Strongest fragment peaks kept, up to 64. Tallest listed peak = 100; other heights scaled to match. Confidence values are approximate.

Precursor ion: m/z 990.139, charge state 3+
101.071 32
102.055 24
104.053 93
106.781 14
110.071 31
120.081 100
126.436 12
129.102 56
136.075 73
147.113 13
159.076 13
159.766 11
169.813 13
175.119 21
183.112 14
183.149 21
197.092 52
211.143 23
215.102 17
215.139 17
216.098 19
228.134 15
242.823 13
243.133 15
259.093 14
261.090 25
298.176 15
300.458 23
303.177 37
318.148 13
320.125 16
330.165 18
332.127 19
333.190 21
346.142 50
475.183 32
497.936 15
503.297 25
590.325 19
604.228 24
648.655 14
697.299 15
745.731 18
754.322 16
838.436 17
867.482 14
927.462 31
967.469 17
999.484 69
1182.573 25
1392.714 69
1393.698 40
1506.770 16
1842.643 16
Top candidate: [+42.0106]-TAMEESQSDISLELPLSQETFSGLWK, probable, 90%
PTMs: acetylation on the N-terminus
Elemental formula: C130H202N30O47S
Calculated mass: 2967.4059 Da
Share of listed intensity explained: 50%
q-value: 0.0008
Order taken from the database: T1-A2, S6-L14, P15-L16, S17-E19, T20-F21, G23-L24
Peaks accounted for: 101.071 is imm(Q); 102.055 is imm(E); 104.053 is imm(M); 120.081 is imm(F); 129.102 is y1-H2O; 147.113 is y1; 197.092 is b2-H2O; 215.102 is b2; 298.176 is internal PLS; 318.148 is a3; 330.165 is internal SLE; 332.127 is internal AME; 333.190 is y2; 346.142 is b3; 475.183 is b4; 503.297 is y4; 590.325 is y5; 604.228 is b5; 838.436 is y7; 1182.573 is y10; 1392.714 is y12

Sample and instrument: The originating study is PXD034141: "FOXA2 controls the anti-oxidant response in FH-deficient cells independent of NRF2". Species: Mus musculus. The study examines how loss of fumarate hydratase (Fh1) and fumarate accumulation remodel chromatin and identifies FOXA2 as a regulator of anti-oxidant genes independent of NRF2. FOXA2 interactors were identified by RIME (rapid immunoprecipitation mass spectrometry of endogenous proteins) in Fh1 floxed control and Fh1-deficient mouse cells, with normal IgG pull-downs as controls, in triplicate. Conditions of this sample: strain: Fh1fl/fl cell line; material: cells; genotype: wild type (Fh1 floxed); time: 48 hours culture; extract: RIME immunoprecipitation, on-bead tryptic digest. Protein cleavage by trypsin. Instrument used: Q Exactive HF. Fragmentation used: HCD.